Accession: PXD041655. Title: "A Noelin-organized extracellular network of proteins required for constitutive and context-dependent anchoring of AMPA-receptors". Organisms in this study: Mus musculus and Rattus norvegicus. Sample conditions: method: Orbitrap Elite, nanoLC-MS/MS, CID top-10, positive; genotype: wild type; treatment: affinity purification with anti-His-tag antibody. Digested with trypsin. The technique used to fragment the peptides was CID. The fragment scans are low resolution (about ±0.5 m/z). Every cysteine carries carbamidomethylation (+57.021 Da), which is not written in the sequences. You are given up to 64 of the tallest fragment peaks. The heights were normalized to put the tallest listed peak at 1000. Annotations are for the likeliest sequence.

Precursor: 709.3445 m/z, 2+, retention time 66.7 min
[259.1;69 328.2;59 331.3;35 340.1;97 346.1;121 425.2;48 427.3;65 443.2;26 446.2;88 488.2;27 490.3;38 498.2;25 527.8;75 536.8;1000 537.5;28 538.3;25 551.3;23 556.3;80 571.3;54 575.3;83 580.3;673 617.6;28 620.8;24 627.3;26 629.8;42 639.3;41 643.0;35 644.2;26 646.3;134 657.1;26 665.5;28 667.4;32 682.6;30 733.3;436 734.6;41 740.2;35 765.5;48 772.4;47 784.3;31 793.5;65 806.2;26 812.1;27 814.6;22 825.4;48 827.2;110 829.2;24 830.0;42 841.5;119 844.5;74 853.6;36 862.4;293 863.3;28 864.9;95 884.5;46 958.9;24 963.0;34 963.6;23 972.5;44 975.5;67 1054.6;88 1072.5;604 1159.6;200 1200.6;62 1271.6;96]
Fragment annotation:
331.3,y3+
446.2,y4+
575.3,y5+
646.3,y6+
733.3,y7+
862.4,y8+
975.5,y9+
488.2,y9++
1072.5,y10+
536.8,y10++
1159.6,y11+
580.3,y11++
629.8,y12++
259.1,b2+
346.1,b3+
443.2,b4+
556.3,b5+
772.4,b7+
972.5,b9+
1200.6,b11+
1271.6,b12+
844.5,y8-H2O+
1054.6,y10-H2O+
328.2,b3-H2O+
425.2,b4-H2O+
825.4,b8-H2O+
863.3,y8+ iso1
Proposed sequence: (fo)-MVSPIESAEDLAK (0.85)
Modifications: formylation on the N-terminus | Precursor error: -4.4 ppm | Bond coverage: 12 of 12 | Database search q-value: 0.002 | Precursor neutral mass: 1416.674 Da